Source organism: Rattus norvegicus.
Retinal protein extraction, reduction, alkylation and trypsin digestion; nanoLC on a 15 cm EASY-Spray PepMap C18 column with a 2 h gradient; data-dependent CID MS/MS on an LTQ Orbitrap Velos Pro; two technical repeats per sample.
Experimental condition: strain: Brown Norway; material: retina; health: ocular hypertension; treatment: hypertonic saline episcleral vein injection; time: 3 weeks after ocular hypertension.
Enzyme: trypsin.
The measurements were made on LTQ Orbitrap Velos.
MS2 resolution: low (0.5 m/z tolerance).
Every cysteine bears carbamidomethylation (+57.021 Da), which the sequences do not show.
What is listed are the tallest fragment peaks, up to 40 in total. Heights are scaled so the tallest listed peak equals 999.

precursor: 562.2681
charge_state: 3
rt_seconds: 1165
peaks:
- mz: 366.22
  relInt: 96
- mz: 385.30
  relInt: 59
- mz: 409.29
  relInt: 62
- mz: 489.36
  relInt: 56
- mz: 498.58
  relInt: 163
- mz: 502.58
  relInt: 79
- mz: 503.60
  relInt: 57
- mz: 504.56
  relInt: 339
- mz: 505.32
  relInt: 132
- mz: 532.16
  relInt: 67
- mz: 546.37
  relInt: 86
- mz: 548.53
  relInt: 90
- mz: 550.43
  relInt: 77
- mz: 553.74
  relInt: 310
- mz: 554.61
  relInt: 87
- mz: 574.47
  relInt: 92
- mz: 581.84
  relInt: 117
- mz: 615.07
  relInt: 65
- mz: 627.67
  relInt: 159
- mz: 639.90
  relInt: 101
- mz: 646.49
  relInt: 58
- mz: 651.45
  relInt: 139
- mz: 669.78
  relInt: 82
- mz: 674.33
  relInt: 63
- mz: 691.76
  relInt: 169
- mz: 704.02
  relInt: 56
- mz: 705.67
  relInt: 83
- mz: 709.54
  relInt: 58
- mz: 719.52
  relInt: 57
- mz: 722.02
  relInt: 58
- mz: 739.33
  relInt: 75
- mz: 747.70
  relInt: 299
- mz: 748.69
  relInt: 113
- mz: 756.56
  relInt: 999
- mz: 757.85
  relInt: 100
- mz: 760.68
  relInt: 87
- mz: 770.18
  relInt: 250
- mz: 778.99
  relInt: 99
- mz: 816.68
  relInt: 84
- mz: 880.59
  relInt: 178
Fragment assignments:
* 574.47 = y5
* 409.29 = y7++ +NE
* 502.58 = y9++ +GE
* 627.67 = y11++ +LH
* 691.76 = y12++ +E
* 756.56 = y13++ +E
* 504.56 = y13+++
* 739.33 = b6
* 705.67 = b12++
* 770.18 = b13++ +E
* 639.90 = b11-H2O++
Possible sequences:
  (+42.01)-MEELHGENEGKLEK - 0.99
Modifications: acetylation on the N-terminus
Intensity explained: 45%
Bonds covered: 9 of 13
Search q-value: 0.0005
Measured neutral mass: 1683.782 Da
Residues the ladder does not order: L4-H5, N8-E9, G10-L12